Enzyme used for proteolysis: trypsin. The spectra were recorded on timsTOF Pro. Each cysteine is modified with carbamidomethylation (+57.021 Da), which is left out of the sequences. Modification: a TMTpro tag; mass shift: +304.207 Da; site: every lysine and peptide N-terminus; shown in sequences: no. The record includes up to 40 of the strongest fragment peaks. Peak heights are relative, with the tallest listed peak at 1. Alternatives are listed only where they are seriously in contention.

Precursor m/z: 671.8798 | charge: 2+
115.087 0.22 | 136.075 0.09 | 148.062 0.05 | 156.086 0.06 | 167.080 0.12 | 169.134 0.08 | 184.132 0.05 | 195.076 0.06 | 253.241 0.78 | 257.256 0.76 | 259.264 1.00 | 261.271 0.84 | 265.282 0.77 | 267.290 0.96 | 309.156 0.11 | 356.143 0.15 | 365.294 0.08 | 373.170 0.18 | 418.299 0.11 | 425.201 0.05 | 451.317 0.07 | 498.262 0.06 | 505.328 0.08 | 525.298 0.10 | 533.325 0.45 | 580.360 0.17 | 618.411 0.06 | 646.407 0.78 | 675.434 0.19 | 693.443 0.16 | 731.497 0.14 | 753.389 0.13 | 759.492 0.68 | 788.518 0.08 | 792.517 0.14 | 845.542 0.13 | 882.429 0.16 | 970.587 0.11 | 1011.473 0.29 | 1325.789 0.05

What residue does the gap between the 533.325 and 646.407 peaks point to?
It works out to 113.082, which fits leucine or isoleucine (L/I) (residue mass 113.084).

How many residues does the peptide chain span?
9 amino acid residues.

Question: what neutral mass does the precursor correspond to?
The value is 1341.745 Da, the product of (m/z − 1.00728) and 2.

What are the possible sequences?
IDIIPNPQE
Assignment confidence: 98%

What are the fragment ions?
148.062: y1 | 309.156: PNP internal | 356.143: y3-NH3 | 373.170: y3 | 418.299: b1 | 505.328: a2 | 533.325: b2 | 618.411: a3 | 646.407: b3 | 731.497: a4 | 759.492: b4 | 970.587: b6